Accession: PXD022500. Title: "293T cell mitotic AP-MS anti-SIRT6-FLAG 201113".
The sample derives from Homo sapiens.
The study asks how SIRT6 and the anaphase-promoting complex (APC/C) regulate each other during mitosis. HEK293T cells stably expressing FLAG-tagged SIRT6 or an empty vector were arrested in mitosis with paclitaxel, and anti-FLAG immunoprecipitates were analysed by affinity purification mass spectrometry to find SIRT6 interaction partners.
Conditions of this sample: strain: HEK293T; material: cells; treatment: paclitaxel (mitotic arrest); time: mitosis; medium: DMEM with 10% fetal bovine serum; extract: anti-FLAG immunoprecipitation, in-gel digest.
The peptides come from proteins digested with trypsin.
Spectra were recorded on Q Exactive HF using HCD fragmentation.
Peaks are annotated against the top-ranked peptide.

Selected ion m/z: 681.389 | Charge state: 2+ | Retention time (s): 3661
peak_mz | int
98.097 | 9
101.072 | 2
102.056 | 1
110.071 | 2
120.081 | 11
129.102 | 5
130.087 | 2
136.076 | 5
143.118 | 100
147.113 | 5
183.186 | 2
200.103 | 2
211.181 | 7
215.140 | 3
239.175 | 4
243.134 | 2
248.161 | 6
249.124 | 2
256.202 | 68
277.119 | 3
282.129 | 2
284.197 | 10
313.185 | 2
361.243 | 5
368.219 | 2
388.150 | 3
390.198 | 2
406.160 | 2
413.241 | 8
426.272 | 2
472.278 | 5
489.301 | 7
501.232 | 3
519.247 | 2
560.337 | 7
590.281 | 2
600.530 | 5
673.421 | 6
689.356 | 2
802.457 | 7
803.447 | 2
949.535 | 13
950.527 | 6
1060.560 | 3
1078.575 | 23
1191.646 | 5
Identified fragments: 147.113: y1; 248.161: y2; 361.243: y3; 489.301: y4; 560.337: y5; 673.421: y6; 802.457: y7; 949.535: y8; 1078.575: y9; 1191.646: y10; 284.197: b2; 413.241: b3; 689.356: b5; 129.102: y1-H2O; 130.087: y1-NH3; 472.278: y4-NH3; 1060.560: y9-H2O; 143.118: a1; 256.202: a2; 200.103: int AQ; 215.140: int LT; 243.134: int LE; 249.124: int EF-CO; 277.119: int EF; 313.185: int LAQ; 388.150: int EFE-H2O; 406.160: int EFE; 426.272: int LAQL; 519.247: int LEFE; 101.072: Imm-Q; 102.056: Imm-E; 120.081: Imm-F
Plausible peptides:
1. (+57.02)-LLEFELAQLTK (prob. 0.85)
2. anything else (prob. 0.15)
Modified residues: carbamidomethylation on the N-terminus | Molecular formula: C63H104N14O19 | Calculated mass: 1360.7602 Da | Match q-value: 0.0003 | Organism: Homo sapiens | Precursor neutral mass: 1360.763 Da | Stretches of unproven order: none